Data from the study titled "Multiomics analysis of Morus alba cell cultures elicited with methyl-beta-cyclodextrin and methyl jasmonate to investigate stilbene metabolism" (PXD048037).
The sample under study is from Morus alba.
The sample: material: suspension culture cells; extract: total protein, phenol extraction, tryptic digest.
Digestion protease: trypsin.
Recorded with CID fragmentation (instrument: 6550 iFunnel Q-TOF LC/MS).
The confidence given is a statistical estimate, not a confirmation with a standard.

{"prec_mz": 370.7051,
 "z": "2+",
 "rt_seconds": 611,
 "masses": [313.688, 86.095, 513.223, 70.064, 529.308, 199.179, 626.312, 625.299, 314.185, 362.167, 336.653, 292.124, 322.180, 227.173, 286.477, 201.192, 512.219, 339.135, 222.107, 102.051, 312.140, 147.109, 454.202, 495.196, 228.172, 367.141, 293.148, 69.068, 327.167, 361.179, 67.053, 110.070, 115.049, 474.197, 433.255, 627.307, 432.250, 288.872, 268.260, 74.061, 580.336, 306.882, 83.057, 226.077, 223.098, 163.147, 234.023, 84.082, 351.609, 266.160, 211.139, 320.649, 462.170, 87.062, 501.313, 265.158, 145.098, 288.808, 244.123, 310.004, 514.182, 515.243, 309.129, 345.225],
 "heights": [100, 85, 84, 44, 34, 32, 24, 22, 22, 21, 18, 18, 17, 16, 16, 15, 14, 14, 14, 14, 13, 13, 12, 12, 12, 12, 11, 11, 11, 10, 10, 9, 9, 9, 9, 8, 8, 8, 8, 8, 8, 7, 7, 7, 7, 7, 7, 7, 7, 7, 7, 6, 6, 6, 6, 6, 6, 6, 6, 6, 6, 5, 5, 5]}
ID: GGPPSAVR
P(correct): 95%
Modified residues: none
Formula: C31H53N11O10
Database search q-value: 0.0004
Protein: ER membrane protein complex subunit 10 (L484_005580, W9S3W5)
Location: 290-297
Fragment matches: imm P 70.064, b2 115.049, y5^2+ 265.158, y6^2+ 313.688, y3 345.225, y4 432.250, y5 529.308